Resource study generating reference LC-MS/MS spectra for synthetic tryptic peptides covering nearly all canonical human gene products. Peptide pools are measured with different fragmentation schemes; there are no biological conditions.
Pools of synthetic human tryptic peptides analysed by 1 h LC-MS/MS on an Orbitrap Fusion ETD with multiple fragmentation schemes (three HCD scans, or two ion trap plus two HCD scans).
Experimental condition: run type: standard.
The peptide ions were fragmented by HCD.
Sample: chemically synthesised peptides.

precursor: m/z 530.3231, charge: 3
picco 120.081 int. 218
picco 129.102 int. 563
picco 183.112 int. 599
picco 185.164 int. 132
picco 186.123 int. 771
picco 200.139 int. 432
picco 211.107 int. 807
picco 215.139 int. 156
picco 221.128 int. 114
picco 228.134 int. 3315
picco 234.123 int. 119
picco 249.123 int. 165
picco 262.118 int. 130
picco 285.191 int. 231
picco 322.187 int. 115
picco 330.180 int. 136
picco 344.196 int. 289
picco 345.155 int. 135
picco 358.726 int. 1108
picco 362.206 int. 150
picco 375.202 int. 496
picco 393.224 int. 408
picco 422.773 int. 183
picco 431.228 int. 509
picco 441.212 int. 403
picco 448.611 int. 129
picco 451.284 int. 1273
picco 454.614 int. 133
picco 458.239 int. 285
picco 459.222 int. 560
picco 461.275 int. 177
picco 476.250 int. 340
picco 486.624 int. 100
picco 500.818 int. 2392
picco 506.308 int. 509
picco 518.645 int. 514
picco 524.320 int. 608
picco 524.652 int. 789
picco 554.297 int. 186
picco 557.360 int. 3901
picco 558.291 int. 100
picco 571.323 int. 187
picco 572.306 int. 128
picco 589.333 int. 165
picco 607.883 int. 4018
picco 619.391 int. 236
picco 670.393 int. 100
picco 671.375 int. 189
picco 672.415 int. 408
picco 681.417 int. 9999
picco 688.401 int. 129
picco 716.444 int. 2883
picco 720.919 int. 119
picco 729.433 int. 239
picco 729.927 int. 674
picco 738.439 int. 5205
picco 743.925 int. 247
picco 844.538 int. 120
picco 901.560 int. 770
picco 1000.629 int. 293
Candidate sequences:
1) LNFTLVGKPLLAFR, firm, 99%
Mods: none
Calculated monoisotopic mass: 1587.9501 Da
Error: -1.6 ppm
Matched intensity: 92%
Precursor neutral mass: 1587.947 Da
Order not shown by the fragments: F13-R14
Peak identities:
picco 120.081 int. 218 imm. F
picco 129.102 int. 563 ?
picco 183.112 int. 599 ?
picco 185.164 int. 132 ?
picco 186.123 int. 771 int. GK
picco 200.139 int. 432 a2
picco 211.107 int. 807 b2-NH3
picco 215.139 int. 156 int. TL
picco 221.128 int. 114 int. FT-CO
picco 228.134 int. 3315 b2
picco 234.123 int. 119 int. NF-CO
picco 249.123 int. 165 int. FT
picco 262.118 int. 130 int. NF
picco 285.191 int. 231 int. VGK
picco 322.187 int. 115 y2
picco 330.180 int. 136 ?
picco 344.196 int. 289 int. FTL-H2O
picco 345.155 int. 135 ?
picco 358.726 int. 1108 y6(2+)
picco 362.206 int. 150 int. FTL
picco 375.202 int. 496 b3
picco 393.224 int. 408 y3
picco 422.773 int. 183 y7(2+)
picco 431.228 int. 509 ?
picco 441.212 int. 403 ?
picco 448.611 int. 129 ?
picco 451.284 int. 1273 y8(2+)
picco 454.614 int. 133 y12(3+)
picco 458.239 int. 285 b4-H2O
picco 459.222 int. 560 b4-NH3
picco 461.275 int. 177 int. FTLV
picco 476.250 int. 340 b4
picco 486.624 int. 100 ?
picco 500.818 int. 2392 y9(2+)
picco 506.308 int. 509 y4
picco 518.645 int. 514 ?
picco 524.320 int. 608 prec-H2O(3+)
picco 524.652 int. 789 prec-NH3(3+)
picco 554.297 int. 186 ?
picco 557.360 int. 3901 y10(2+)
picco 558.291 int. 100 ?
picco 571.323 int. 187 b5-H2O
picco 572.306 int. 128 b5-NH3
picco 589.333 int. 165 b5
picco 607.883 int. 4018 y11(2+)
picco 619.391 int. 236 y5
picco 670.393 int. 100 b6-H2O
picco 671.375 int. 189 b6-NH3
picco 672.415 int. 408 y12-H2O(2+)
picco 681.417 int. 9999 y12(2+)
picco 688.401 int. 129 b6
picco 716.444 int. 2883 y6
picco 720.919 int. 119 ?
picco 729.433 int. 239 y13-H2O(2+)
picco 729.927 int. 674 y13-NH3(2+)
picco 738.439 int. 5205 y13(2+)
picco 743.925 int. 247 ?
picco 844.538 int. 120 y7
picco 901.560 int. 770 y8
picco 1000.629 int. 293 y9